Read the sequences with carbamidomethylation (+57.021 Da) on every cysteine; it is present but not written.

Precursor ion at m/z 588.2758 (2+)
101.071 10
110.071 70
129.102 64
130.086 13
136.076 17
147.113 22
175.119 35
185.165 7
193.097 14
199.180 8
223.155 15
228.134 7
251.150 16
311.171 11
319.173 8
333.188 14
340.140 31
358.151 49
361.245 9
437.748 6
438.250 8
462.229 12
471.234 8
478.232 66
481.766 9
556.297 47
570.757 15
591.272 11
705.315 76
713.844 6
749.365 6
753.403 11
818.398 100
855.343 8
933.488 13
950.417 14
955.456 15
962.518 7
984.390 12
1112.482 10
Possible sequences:
- GYHLNEEGTR 99%
Mods: none; Calculated mass: 1174.5367 Da; Mass error: +0.3 ppm; Bond coverage: 7 of 9; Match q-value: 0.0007; Order not shown by the fragments: G1-Y2, G8-T9
Peaks accounted for: 175.119: y1, 333.188: y3, 462.229: y4, 591.272: y5, 705.315: y6, 818.398: y7, 955.456: y8, 478.232: y8²⁺, 358.151: b3, 471.234: b4, 340.140: b3-H2O, 193.097: a2, 223.155: internal HL-CO, 228.134: internal LN, 251.150: internal HL, 110.071: imm(H), 136.076: imm(Y)

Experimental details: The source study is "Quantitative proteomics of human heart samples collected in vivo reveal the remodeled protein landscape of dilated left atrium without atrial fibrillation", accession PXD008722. In terms of species, the sample is from Homo sapiens. Conditions of this sample: material: right atrium biopsy; clinical group: mitral valve regurgitation; fraction: 11. Peptides were generated by digestion with trypsin. MS instrument: Q Exactive | fragmentation: HCD.